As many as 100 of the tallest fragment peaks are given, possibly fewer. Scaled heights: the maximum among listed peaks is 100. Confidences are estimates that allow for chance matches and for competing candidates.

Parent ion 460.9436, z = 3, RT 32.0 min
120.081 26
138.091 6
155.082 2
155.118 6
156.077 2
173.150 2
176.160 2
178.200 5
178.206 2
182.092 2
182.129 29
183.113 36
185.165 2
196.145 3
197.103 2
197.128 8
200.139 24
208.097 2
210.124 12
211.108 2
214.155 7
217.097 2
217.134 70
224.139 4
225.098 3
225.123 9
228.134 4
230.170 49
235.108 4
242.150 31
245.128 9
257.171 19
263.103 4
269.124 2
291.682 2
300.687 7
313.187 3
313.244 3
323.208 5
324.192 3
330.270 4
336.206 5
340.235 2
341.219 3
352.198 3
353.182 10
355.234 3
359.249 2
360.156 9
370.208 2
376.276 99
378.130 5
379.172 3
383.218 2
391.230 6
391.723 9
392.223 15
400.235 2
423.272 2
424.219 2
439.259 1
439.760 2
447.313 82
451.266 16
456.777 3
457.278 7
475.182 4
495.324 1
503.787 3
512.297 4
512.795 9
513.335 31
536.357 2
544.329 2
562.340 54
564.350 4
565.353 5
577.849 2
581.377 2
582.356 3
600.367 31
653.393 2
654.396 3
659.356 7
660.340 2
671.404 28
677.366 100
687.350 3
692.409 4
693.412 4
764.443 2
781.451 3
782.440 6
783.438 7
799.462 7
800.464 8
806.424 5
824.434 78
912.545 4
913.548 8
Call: QVLQLQASHK[+229.1629]
Probability: 0.99
Modified residues: a TMT 6/10/11-plex tag on K10 | Formula: C58[13C]4H106N17[15N]O17 | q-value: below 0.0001 | Order not fixed by the main ion series: Q1-V2
Interpreted peaks:
376.276  y1
513.335  y2
257.171  y2++
600.367  y3
300.687  y3++
671.404  y4
336.206  y4++
799.462  y5
400.235  y5++
912.545  y6
456.777  y6++
228.134  b2
341.219  b3
582.356  b5
781.451  b7
359.249  y1-NH3
495.324  y2-H2O
291.682  y3-H2O++
653.393  y4-H2O
782.440  y5-NH3
391.230  y5-H2O++
391.723  y5-NH3++
512.297  y7-NH3++
210.124  b2-H2O
211.108  b2-NH3
323.208  b3-H2O
324.192  b3-NH3
451.266  b4-H2O
564.350  b5-H2O
692.409  b6-H2O
200.139  a2
313.187  int(LQA)
355.234  int(LQL)
370.208  int(QLQ)
230.170  intact tag

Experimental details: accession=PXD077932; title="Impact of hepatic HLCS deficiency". The origin of the sample is Mus musculus. Enzymatic digestion was performed using trypsin. Acquisition: HCD on Orbitrap Fusion Lumos.